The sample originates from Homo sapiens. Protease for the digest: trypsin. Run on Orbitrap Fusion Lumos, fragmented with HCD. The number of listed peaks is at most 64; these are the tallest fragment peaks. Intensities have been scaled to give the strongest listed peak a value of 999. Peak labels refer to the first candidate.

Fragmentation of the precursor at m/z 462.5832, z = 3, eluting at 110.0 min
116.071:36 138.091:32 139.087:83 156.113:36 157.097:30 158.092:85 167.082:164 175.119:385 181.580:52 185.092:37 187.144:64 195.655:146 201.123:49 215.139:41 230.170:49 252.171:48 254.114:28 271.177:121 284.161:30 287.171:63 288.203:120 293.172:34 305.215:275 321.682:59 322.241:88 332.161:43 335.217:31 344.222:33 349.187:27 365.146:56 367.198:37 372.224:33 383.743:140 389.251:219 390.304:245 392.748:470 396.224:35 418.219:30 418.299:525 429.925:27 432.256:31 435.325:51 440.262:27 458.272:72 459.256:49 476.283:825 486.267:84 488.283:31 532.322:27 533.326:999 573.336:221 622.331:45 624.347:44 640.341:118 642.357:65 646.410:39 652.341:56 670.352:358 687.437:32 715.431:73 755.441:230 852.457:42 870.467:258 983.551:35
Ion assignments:
- y_1, 175.12
- y_2, 288.20
- y_3, 389.25
- y_4, 476.28
- y_5, 573.34
- y_5 2+, 287.17
- b_1, 418.30
- b_2, 533.33
- b_3, 646.41
- y_1-NH3, 158.09
- y_2-NH3, 271.18
- y_3-NH3, 372.22
- y_4-H2O, 458.27
- y_4-NH3, 459.26
- y_6-H3PO4, 642.36
- y_6-H3PO4 2+, 321.68
- y_7-H3PO4, 755.44
- y_8-H3PO4, 870.47
- b_4-H3PO4, 715.43
- a_1, 390.30
- precursor-H3PO4 3+, 429.93
- internal PS-CO, 157.10
- internal PS-H2O, 167.08
- internal PS, 185.09
- internal TL-CO, 187.14
- internal TL, 215.14
- cleaved tag, 305.22
Rank 1: (+304.21)-IDIS(+79.97)PSTLR - firm
Modifications: a TMTpro tag on the N-terminus and phosphorylation on S4
Chemical formula: C51[13C]7H102N13[15N]2O21P
Precursor error: -0.7 ppm
Cleavages seen: 8 of 8
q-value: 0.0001
From protein: Bcl-2-associated transcription factor 1 (BCLAF1, Q9NYF8)
Residues: 655-663
Precursor neutral mass: 1384.728 Da
Stretches of unproven order: none